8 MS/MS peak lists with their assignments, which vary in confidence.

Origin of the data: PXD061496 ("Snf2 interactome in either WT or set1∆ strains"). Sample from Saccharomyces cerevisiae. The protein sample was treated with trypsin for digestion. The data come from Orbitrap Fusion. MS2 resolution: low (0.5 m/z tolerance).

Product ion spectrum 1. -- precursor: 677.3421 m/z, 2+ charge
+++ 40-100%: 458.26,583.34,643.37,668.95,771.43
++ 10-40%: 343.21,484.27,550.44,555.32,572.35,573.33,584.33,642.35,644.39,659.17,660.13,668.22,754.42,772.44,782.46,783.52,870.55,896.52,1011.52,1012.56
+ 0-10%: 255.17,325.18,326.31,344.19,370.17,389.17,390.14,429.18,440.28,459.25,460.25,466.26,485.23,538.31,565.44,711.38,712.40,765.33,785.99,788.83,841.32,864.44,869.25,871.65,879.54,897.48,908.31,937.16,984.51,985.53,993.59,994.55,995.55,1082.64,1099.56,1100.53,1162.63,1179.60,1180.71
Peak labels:
343.21: y3
458.26: y4
572.35: y5
643.37: y6
771.43: y7
870.55: y8
984.51: y9
1099.56: y10
550.44: y10++
255.17: b2
370.17: b3
484.27: b4
583.34: b5
711.38: b6
782.46: b7
896.52: b8
1011.52: b9
1179.60: b11
325.18: y3-H2O
440.28: y4-H2O
466.26: b4-H2O
565.44: b5-H2O
765.33: b7-NH3
879.54: b8-NH3
993.59: b9-H2O
994.55: b9-NH3
1162.63: b11-NH3
555.32: a5 or y5-NH3
754.42: y7-NH3 or a7
668.22: p-H2O++
459.25: y4 13C
485.23: b4 13C
573.33: y5 13C
584.33: b5 13C
644.39: y6 13C
712.40: b6 13C
772.44: y7 13C
783.52: b7 13C
871.65: y8 13C
897.48: b8 13C
985.53: y9 13C
995.55: b9-NH3 13C
1012.56: b9 13C
1100.53: y10 13C
1180.71: b11 13C
Plausible peptides: {"(+27.99)-LLDNVQANDPAR": "fairly confident"}
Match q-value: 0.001
Source protein: Transcription regulatory protein SNF12 (SNF12, P53628)
Observed mass: 1352.670 Da
Order taken from the database: L1-L2, P10-A11

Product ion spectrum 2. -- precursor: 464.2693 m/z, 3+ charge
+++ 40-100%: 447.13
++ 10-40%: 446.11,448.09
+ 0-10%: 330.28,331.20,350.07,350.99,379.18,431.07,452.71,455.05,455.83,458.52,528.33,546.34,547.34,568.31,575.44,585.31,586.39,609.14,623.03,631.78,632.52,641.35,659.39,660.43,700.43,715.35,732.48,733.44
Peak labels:
331.20: y3
546.34: y5
659.39: y6
330.28: y6++
575.44: y10++
631.78: y11++
585.31: b5
732.48: b6
528.33: y5-H2O
568.31: b5-NH3
458.52: p-H2O+++
547.34: y5 13C
586.39: b5 13C
660.43: y6 13C
733.44: b6 13C
Plausible peptides: {"KLS(+27.99)DIFLSKPSK": "leaning", "(+27.99)-KLSDIFLSKPSK": "doubtful"}
These differ only in where the modification sits.
Source protein: Transcription regulatory protein SNF2 (SNF2, P22082)
Observed mass: 1389.786 Da

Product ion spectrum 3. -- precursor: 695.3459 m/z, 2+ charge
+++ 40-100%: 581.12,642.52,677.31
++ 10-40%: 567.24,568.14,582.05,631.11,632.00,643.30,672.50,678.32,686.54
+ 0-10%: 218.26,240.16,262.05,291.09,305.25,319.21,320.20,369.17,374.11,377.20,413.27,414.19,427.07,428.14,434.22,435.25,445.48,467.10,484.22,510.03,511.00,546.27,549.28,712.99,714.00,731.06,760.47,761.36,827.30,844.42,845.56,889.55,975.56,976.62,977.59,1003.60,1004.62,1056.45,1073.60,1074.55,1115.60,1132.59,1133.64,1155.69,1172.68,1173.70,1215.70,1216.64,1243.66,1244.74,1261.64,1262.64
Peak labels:
218.26: y2
546.27: y5
760.47: y7
889.55: y8
445.48: y8++
1003.60: y9
1132.59: y10
567.24: y10++
1261.64: y11
631.11: y11++
844.42: b7
1073.60: b9
1172.68: b10
413.27: y4-H2O
1115.60: y10-NH3
1244.74: y11-NH3
240.16: b2-H2O
369.17: b3-H2O
484.22: b4-NH3
686.54: p-H2O++
761.36: y7 13C
1004.62: y9 13C
1133.64: y10 13C
1173.70: b10 13C
1262.64: y11 13C
Plausible peptides: {"KEENETIS(+27.99)NVAK": "fairly confident"}
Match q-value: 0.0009
Source protein: Transcription regulatory protein SNF2 (SNF2, P22082)
Observed mass: 1388.677 Da
Order taken from the database: T6-I7, S8-N9, A11-K12

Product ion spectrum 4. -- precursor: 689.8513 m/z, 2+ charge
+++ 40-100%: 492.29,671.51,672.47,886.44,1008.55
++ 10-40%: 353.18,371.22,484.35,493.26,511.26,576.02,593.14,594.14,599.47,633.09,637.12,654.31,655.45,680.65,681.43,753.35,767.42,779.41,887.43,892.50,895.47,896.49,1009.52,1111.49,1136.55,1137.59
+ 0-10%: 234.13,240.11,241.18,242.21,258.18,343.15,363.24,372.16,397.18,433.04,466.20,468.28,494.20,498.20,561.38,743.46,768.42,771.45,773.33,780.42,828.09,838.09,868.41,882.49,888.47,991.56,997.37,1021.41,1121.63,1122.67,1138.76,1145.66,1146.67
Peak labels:
234.13: y2
397.18: y3
511.26: y4
767.42: y6
895.47: y7
1008.55: y8
1121.63: y9
561.38: y9++
258.18: b2
371.22: b3
484.35: b4
868.41: b7
1145.66: b9
991.56: y8-NH3
240.11: b2-H2O
353.18: b3-H2O
466.20: b4-H2O
343.15: a3
680.65: p-H2O++
372.16: b3 13C
768.42: y6 13C
896.49: y7 13C
1009.52: y8 13C
1122.67: y9 13C
1146.67: b9 13C
Plausible peptides: {"(+42.01)-NTLLQQQNYSK": "leaning"}
Observed mass: 1377.688 Da

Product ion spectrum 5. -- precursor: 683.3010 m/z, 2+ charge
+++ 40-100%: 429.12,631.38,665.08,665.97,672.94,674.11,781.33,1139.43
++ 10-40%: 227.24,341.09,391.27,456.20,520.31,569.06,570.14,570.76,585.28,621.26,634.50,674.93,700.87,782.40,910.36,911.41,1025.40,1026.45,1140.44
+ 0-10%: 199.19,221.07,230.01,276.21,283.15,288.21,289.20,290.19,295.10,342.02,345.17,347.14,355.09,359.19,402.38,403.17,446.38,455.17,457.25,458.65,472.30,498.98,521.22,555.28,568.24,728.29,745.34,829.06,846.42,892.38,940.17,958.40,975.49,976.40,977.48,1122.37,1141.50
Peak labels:
276.21: y2
520.31: y4
621.26: y5
781.33: y6
910.36: y7
1025.40: y8
1139.43: y9
570.14: y9++
227.24: b2
341.09: b3
456.20: b4
585.28: b5
745.34: b6
846.42: b7
975.49: b8
892.38: y7-H2O
1122.37: y9-NH3
568.24: b5-NH3
728.29: b6-NH3
958.40: b8-NH3
199.19: a2
391.27: y3 or y6++
521.22: y4 13C
782.40: y6 13C
911.41: y7 13C
976.40: b8 13C
1026.45: y8 13C
1140.44: y9 13C
Plausible peptides: {"LLNDEC(+57.02)TES(+27.99)TR": "leaning", "LLNDEC(+57.02)TEST(+27.99)R": "doubtful"}
These differ only in where the modification sits.
Source protein: Transcription regulatory protein SNF2 (SNF2, P22082)
Observed mass: 1364.587 Da

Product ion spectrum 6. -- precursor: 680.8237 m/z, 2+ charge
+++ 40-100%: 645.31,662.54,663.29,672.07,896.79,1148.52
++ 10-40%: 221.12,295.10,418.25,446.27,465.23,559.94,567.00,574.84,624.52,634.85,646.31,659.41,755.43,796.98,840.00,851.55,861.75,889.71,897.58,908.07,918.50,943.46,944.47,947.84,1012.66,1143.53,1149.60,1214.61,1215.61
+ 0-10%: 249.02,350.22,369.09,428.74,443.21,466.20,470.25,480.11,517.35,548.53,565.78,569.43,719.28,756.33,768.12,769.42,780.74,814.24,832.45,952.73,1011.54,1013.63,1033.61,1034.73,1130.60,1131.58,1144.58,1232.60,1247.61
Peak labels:
418.25: y4
1011.54: y8
1148.52: y9
574.84: y9++
1247.61: y10
624.52: y10++
350.22: b3
465.23: b4
814.24: b6
943.46: b7
1143.53: b9
1214.61: b10
672.07: p-H2O++
466.20: b4 13C
944.47: b7 13C
1144.58: b9 13C
1149.60: y9 13C
1215.61: b10 13C
Plausible peptides: {"IVDDYWESLAK and a sodium ion in place of a proton (+21.982 Da), position not fixed by the fragments": "fairly confident"}
Source protein: SWI/SNF global transcription activator complex subunit SWP82 (SWP82, P43554)
Observed mass: 1359.633 Da

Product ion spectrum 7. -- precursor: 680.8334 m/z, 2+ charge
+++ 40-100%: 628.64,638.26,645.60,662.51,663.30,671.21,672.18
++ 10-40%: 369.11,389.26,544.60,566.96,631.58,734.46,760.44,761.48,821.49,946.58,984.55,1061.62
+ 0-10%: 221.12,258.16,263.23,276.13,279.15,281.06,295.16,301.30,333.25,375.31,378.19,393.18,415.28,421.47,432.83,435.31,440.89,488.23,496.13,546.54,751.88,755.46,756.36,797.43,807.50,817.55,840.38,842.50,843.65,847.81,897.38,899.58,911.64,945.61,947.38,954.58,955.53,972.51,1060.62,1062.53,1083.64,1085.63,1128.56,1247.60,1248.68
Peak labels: no ion series assigned
Plausible peptides: not identified
Observed mass: 1359.652 Da

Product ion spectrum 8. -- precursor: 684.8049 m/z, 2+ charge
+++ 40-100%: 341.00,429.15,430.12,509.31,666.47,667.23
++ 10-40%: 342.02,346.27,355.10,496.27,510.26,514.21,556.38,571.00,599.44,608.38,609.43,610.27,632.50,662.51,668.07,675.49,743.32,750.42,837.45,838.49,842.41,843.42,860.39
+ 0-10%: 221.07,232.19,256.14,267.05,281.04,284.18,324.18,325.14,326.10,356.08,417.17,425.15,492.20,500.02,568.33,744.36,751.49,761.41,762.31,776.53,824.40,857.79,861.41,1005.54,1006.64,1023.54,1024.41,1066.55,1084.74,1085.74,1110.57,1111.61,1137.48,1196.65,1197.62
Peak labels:
232.19: y2
509.31: y4
608.38: y5
750.42: y7
837.45: y8
1110.57: y10
761.41: b7
860.39: b8
1137.48: b10
492.20: y4-NH3
514.21: b4-H2O
743.32: b7-H2O
842.41: b8-H2O
346.27: y3 or b3
675.49: p-H2O++
510.26: y4 13C
744.36: b7-H2O 13C
751.49: y7 13C
762.31: b7 13C
838.49: y8 13C
843.42: b8-H2O 13C
861.41: b8 13C
1111.61: y10 13C
Plausible peptides: {"EESE(+57.02)SAAVYNGR": "tentative", "EE(+57.02)SESAAVYNGR": "doubtful", "E(+57.02)ESESAAVYNGR": "doubtful"}
These differ only in where the modification sits.
Observed mass: 1367.595 Da